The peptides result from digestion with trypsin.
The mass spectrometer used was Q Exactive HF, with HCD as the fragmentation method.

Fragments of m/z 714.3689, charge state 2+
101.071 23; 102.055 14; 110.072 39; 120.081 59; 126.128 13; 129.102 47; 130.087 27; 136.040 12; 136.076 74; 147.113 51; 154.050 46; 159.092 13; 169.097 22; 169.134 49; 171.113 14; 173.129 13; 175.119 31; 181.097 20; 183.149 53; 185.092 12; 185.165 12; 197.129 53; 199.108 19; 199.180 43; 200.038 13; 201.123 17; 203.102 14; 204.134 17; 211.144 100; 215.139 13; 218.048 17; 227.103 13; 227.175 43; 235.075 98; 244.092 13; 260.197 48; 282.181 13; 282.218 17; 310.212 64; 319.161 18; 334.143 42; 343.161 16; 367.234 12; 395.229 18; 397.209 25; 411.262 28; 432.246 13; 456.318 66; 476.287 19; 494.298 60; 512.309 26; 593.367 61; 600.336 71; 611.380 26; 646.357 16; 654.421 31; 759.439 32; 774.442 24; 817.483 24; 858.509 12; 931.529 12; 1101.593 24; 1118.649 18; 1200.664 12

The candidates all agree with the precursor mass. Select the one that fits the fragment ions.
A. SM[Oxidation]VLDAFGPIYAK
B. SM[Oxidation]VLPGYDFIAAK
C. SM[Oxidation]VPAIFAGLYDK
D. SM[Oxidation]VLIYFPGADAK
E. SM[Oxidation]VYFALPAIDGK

Answer: E, SM[Oxidation]VYFALPAIDGK.

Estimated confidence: 99%
Peak assignments:
ion	m/z
immonium F	120.081
y1-H2O	129.102
y1-NH3	130.087
immonium Y	136.076
y1	147.113
y2	204.134
b2	235.075
int ALP	282.181
y3	319.161
b3	334.143
int PAID	397.209
y4	432.246
y6	600.336
y9	931.529